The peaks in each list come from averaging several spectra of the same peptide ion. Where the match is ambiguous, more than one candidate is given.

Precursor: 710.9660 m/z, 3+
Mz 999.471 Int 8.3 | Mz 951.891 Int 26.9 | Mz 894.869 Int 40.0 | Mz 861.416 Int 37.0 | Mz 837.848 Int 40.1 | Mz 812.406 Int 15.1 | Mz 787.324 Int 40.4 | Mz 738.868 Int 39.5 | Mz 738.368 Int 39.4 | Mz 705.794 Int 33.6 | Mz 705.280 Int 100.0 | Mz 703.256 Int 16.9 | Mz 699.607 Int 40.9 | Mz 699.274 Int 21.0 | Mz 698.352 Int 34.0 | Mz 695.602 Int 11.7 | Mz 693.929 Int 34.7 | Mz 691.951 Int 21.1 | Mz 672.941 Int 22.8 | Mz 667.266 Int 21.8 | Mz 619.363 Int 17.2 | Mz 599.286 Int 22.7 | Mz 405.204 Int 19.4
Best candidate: GGNNNTYC[Carbamidomethyl]HDHYVNYFR, near certain
Chemical formula: C92H123N29O29S
Theoretical neutral mass: 2129.8762 Da
Cleavages seen: 10 of 16
From protein: Isoamylase SU1, chloroplastic (SU1, O22637)
Residues: 626-642
Protein's organism: Zea mays
Order taken from the database: C8-H11, N14-R17
Peak annotations:
| m/z | ion |
|---|---|
| 705.280 | precursor-17^3+ |
| 787.324 | y(11)^2+ |
| 837.848 | y(12)^2+ |
| 894.869 | y(13)^2+ |
| 861.416 | y(6) |
| 698.352 | y(5) |
| 705.794 | y(10)^2+ |
| 951.891 | y(14)^2+ |
| 672.941 | y(15)^3+ |
| 599.286 | y(4) |
| 691.951 | y(16)^3+ |

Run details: Sample source (organism): Zea mays. Fragmentation type: CID.